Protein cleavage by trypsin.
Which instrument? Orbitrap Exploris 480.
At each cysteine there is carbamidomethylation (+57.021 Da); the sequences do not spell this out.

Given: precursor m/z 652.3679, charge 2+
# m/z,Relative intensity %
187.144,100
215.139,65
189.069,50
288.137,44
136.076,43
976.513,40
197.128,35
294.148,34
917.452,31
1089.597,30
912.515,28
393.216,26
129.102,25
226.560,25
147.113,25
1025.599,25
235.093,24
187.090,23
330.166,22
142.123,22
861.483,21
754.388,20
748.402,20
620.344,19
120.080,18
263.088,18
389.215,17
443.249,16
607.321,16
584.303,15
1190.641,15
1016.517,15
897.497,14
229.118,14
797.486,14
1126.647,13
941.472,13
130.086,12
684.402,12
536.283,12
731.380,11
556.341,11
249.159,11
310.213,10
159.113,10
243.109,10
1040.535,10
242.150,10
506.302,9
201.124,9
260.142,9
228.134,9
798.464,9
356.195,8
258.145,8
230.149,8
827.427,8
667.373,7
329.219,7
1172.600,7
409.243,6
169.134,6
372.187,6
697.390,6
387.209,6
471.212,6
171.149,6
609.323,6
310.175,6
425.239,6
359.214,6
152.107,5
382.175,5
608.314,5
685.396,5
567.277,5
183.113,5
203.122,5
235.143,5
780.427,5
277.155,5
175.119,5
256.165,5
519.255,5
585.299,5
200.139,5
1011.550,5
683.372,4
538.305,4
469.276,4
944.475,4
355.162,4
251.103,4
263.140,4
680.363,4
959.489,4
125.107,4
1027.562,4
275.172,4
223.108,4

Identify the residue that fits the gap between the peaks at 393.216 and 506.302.
Gap: 113.086 | Match: leucine or isoleucine (L/I) | Residue mass: 113.084

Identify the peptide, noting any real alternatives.
ITLDLQNIVM(+15.99)K
How sure: 99%
Other candidates: none found

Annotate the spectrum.
* 147.113 = y1
* 294.148 = y2
* 393.216 = y3
* 506.302 = y4
* 620.344 = y5
* 748.402 = y6
* 861.483 = y7
* 976.513 = y8
* 1089.597 = y9
* 1190.641 = y10
* 215.139 = b2
* 443.249 = b4
* 129.102 = y1-18
* 130.086 = y1-17
* 230.149 = y2-64
* 329.219 = y3-64
* 684.402 = y6-64
* 731.380 = y6-17
* 797.486 = y7-64
* 912.515 = y8-64
* 959.489 = y8-17
* 1025.599 = y9-64
* 1126.647 = y10-64
* 197.128 = b2-18
* 310.213 = b3-18
* 425.239 = b4-18
* 780.427 = b7-18
* 187.144 = a2
* 330.166 = TLD internal
* 356.195 = LQN internal
* 469.276 = LQNI internal
Likely interfering peptide: MGVVYFAFNQK (2+, m/z 652.33): b2 189.069, y2 275.172, b3 288.137, b4 387.209, y3 389.215, y4 536.283, y5 607.321, y6 754.388, y7 917.452, y8 1016.517